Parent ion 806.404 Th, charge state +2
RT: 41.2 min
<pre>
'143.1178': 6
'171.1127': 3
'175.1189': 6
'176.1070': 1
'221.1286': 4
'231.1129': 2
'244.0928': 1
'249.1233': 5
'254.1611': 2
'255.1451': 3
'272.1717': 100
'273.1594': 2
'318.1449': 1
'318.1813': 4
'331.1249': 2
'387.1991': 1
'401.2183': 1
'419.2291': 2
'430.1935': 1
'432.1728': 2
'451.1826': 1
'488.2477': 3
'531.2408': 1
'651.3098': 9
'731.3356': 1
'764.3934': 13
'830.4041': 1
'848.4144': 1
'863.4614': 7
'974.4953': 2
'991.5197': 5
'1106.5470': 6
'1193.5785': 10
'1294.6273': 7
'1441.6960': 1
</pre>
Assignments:
143.1178	a2
171.1127	b2
175.1189	y1
221.1286	internal-FT-CO
231.1129	internal-FT-H2O
244.0928	internal-DQ
249.1233	internal-FT
254.1611	y2-H2O
255.1451	y2-NH3
272.1717	y2
318.1813	b3
331.1249	internal-SDQ
387.1991	y3
401.2183	b4-H2O
419.2291	b4
430.1935	internal-SDQV
432.1728	internal-TSDQ
451.1826	internal-FTSD
488.2477	y4
651.3098	y5
731.3356	b7-H2O
764.3934	y6
830.4041	b8-H2O
848.4144	b8
863.4614	y7
974.4953	y8-NH3
991.5197	y8
1106.5470	y9
1193.5785	y10
1294.6273	y11
1441.6960	y12
Candidates:
#1 GLFTSDQVLYTDPR (99%)
Modifications: none
Molecular formula: C72H110N18O24
Monoisotopic mass: 1610.7940 Da
Order not shown by the fragments: G1-L2

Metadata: The protein sample was treated with trypsin for digestion. The measurements used Orbitrap Fusion as the mass spectrometer and HCD for fragmentation.